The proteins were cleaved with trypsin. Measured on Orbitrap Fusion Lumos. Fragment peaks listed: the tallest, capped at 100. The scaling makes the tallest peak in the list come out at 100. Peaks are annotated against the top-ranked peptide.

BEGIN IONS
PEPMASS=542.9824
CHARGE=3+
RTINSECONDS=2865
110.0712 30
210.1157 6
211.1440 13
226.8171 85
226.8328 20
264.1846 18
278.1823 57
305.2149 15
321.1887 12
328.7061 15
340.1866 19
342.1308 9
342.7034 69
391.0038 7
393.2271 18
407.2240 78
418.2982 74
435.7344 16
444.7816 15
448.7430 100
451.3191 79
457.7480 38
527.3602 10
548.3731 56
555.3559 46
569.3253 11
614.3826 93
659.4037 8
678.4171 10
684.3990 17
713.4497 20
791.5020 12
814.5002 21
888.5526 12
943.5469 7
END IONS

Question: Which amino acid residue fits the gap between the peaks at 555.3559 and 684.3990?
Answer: They sit 129.0431 apart, and that matches glutamate (E) (residue mass 129.0426).

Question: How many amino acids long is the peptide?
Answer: It has 8 residues.

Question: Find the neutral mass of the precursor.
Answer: First m/z − 1.00728, then × 3: 1625.925 Da.

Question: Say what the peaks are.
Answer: {"451.32": "y1", "614.38": "y2", "713.45": "y3", "814.50": "y4", "943.55": "y5", "418.30": "b1", "555.36": "b2", "278.18": "b2++", "684.40": "b3", "342.70": "b3++", "407.22": "b4++", "457.75": "b5++", "448.74": "b5-H2O++", "527.36": "a2", "110.07": "imm. H", "305.21": "whole tag"}

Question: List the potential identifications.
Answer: {"(+304.21)-LHEETVYK(+304.21)": 0.99}

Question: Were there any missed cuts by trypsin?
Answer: Zero.

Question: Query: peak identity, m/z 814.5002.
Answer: The peak at m/z 814.5002 is assigned to y4, which represents the last 4 residues (TVYK), charge 1+.